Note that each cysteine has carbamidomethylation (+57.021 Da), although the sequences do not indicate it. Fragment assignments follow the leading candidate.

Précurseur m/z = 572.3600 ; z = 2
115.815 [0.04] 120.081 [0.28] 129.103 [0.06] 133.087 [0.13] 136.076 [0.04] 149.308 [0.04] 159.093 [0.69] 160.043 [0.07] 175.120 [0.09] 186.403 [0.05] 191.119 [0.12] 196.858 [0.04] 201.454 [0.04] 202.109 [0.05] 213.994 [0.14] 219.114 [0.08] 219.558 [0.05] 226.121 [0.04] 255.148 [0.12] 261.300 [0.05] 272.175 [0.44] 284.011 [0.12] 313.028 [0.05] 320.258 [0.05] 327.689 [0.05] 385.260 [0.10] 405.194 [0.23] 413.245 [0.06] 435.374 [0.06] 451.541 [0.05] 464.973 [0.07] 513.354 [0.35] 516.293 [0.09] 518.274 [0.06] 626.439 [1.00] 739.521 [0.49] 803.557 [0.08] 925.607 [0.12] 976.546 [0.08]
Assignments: 626.439 -> y5, 159.093 -> immonium W, 739.521 -> y6, 272.175 -> y2, 513.354 -> y4, 120.081 -> immonium F, 405.194 -> b3, 925.607 -> y7, 191.119 -> a2, 255.148 -> y2-NH3, 385.260 -> y3, 175.120 -> y1, 219.114 -> b2, 518.274 -> b4
Best candidate: AFWIIKLPR
Confidence: 0.99
Chemical formula: C58H90N14O10
Precursor error: +7.9 ppm
Matched intensity: 72%
Bond coverage: 7 of 8
Protein: Dickkopf-like protein 1 (DKKL1, Q9UK85)
Position in protein: 168-176
Protein's organism: Homo sapiens
Observed mass: 1142.705 Da
Residues whose order the peaks leave open: A1-F2

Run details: Organism of origin: Homo sapiens. Fragmentation mode: HCD.